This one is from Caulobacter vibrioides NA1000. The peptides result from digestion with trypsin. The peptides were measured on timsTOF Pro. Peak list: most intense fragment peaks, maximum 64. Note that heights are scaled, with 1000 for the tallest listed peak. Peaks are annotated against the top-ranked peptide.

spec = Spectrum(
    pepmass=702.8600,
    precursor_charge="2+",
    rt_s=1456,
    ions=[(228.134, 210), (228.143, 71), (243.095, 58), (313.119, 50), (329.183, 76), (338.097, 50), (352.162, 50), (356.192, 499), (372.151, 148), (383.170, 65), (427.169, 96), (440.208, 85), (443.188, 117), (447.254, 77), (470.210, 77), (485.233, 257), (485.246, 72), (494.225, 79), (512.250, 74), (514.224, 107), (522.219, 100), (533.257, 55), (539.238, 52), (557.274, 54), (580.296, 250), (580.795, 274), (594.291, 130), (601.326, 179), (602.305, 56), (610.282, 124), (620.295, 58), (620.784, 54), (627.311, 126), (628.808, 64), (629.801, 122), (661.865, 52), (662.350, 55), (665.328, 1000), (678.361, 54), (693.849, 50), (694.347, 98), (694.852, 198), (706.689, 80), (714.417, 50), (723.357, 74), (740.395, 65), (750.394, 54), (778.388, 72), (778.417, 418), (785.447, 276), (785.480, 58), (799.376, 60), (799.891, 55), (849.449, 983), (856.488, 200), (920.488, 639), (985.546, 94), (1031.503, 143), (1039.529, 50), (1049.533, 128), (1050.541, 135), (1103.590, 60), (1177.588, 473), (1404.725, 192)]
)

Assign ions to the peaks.
- 665.33: y7
- 849.45: y9
- 920.49: y10
- 356.19: b3
- 1177.59: y12
- 778.42: y8
- 785.45: y9-64
- 580.80: y12-18^2 isotope
- 485.23: b4
- 580.30: y12-18^2
- 228.13: b2
- 856.49: y10-64
- 601.33: y7-64
- 372.15: internal NQE
- 1050.54: y11 isotope
- 594.29: y6
- 1049.53: y11
- 627.31: b6
- 610.28: b6-17
- 443.19: internal NQEA
- 694.35: precursor-17^2
- 447.25: y5
- 329.18: y4-17
- 740.40: b7
- 539.24: b5-17
- 693.85: precursor-18^2
- 714.42: y8-64

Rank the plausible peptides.
1. LNQEAAIAM(+15.99)TAGAK	very high